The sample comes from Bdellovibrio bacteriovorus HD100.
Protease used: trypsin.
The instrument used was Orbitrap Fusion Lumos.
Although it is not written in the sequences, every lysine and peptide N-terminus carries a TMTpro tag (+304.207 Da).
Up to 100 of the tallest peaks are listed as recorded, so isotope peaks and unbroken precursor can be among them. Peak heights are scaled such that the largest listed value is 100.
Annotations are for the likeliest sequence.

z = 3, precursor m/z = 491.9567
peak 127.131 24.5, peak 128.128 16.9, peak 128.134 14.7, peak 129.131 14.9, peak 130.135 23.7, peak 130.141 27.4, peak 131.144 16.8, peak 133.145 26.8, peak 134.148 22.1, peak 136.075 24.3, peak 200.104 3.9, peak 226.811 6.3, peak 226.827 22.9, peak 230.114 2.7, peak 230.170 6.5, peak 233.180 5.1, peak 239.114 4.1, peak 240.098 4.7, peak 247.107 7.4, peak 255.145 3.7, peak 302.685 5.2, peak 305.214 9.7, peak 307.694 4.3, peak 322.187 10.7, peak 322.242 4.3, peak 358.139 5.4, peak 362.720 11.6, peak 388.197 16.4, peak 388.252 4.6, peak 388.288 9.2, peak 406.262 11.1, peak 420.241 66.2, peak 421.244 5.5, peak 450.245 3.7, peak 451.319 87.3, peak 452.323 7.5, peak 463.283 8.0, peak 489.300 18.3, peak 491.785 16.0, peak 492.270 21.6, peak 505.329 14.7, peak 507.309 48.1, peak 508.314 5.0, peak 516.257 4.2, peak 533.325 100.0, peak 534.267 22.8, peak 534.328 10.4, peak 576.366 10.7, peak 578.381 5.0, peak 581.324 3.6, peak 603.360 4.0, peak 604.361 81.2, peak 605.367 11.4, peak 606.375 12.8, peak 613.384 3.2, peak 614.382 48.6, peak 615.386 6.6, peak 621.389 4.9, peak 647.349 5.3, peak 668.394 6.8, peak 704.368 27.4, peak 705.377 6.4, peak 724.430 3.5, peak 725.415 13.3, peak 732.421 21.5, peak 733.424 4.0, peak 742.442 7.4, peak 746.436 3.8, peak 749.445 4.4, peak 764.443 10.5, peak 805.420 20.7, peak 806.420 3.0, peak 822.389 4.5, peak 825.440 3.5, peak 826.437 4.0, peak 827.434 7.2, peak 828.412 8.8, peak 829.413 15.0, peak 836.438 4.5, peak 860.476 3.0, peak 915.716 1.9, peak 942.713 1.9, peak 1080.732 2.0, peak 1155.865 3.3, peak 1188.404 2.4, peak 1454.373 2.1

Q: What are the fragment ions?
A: 451.319: y1 +K, 614.382: y2 +Y, 307.694: y2^2+, 742.442: y3 +Q, 420.241: b1 +D, 533.325: b2 +L, 604.361: b3 +A, 732.421: b4 +Q, 860.476: b5 +Q, 724.430: y3-H2O, 725.415: y3-NH3, 505.329: a2, 576.366: a3, 200.104: internal AQ, 136.075: immonium Y, 305.214: whole tag, 127.131: tag reporter, 128.128: tag reporter, 128.134: tag reporter, 129.131: tag reporter, 130.135: tag reporter, 130.141: tag reporter, 131.144: tag reporter, 133.145: tag reporter, 134.148: tag reporter, 421.244: b1 isotope, 452.323: y1 isotope, 534.328: b2 isotope, 605.367: b3 isotope, 615.386: y2 isotope, 733.424: b4 isotope

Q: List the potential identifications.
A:
1. DLAQQYK: very strong

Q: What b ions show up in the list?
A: b1, b2, b3, b4 and b5.

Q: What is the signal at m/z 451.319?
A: The signal at m/z 451.319 corresponds to y1, namely the last residue (K), charge 1+.

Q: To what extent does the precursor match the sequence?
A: Theoretical m/z = 491.9568, thus error = -0.1 ppm.

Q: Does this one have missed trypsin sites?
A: No site was missed.